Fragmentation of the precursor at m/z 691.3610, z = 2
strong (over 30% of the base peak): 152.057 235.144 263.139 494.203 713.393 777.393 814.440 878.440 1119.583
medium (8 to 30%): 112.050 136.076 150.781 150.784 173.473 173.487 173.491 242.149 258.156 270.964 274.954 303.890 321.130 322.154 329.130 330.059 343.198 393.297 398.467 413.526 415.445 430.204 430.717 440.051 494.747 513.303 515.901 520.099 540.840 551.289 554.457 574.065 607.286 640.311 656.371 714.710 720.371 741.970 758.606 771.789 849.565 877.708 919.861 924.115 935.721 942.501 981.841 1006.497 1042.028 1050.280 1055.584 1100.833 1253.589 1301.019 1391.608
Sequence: YVLQTGLIGDM(ox)R - 0.99
Mods: oxidation on M11
Error: +0.2 ppm
Matched intensity: 60%
Bond coverage: 8 of 11
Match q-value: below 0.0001
Measured neutral mass: 1380.707 Da
Order not shown by the fragments: Y1-V2, G9-D10, M11-R12
Annotation: 136.076: imm(Y), 235.144: a(2), 242.149: internal LQ, 258.156: y(2)-CH4SO, 263.139: b(2), 322.154: y(2), 343.198: internal LQT, 430.204: y(4)-CH4SO, 430.717: y(8)-H2O++, 494.203: y(4), 494.747: y(9)-H2O++, 551.289: y(10)-H2O++, 607.286: y(5), 656.371: y(6)-CH4SO, 713.393: y(7)-CH4SO, 720.371: y(6), 777.393: y(7), 814.440: y(8)-CH4SO, 878.440: y(8), 942.501: y(9)-CH4SO, 1006.497: y(9), 1055.584: y(10)-CH4SO, 1119.583: y(10)

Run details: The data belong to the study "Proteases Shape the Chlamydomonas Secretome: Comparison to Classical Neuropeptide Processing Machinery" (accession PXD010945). Sampled organism(s): Chlamydomonas reinhardtii. Sample conditions: material: soluble secretome of mating gametes; extract: SDS-PAGE gel slice, tryptic digest. Digest: trypsin. Measured on Orbitrap Fusion.